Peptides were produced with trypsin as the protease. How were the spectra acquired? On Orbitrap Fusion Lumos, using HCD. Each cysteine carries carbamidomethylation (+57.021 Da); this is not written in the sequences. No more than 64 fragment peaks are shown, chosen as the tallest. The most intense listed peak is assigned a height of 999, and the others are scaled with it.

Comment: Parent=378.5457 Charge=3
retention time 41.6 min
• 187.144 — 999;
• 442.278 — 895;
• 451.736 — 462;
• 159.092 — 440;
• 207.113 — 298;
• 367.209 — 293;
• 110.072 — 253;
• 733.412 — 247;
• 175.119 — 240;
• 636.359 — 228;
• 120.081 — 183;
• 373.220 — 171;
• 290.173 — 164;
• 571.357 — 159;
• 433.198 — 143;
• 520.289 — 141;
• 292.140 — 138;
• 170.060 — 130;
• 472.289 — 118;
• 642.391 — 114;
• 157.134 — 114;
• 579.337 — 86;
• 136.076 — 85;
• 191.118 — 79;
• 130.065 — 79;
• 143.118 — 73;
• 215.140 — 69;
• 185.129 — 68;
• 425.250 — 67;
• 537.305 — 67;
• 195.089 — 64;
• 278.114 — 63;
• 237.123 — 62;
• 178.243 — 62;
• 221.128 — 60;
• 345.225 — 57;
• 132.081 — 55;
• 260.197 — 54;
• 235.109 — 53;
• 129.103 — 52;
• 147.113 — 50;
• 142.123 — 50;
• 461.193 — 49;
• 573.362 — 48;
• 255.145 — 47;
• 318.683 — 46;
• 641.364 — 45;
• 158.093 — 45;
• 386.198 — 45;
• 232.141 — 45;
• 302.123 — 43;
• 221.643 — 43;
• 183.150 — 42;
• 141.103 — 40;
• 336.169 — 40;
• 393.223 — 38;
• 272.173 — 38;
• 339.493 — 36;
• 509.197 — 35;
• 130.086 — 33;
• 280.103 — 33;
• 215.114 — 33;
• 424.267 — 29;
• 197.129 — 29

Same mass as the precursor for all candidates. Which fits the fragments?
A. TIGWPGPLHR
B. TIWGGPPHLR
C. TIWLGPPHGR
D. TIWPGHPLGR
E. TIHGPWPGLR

The answer is D. Ion types: b and y; matched: 4 for A, 4 for B, 5 for C, 12 for D and 5 for E.

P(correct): 99%
Marked peaks:
175.119  y1 +R
232.141  y2 +G
345.225  y3 +L
442.278  y4 +P
221.643  y4^2
579.337  y5 +H
290.173  y5^2
636.359  y6 +G
318.683  y6^2
733.412  y7 +P
367.209  y7^2
215.140  b2 +TI
158.093  y1-NH3
215.114  y2-NH3
424.267  y4-H2O
425.250  y4-NH3
451.736  y8-NH3^2
197.129  b2-H2O
386.198  b7-H2O^2
187.144  a2
373.220  a3
195.089  int GH
292.140  int PGH
110.072  immonium H
159.092  immonium W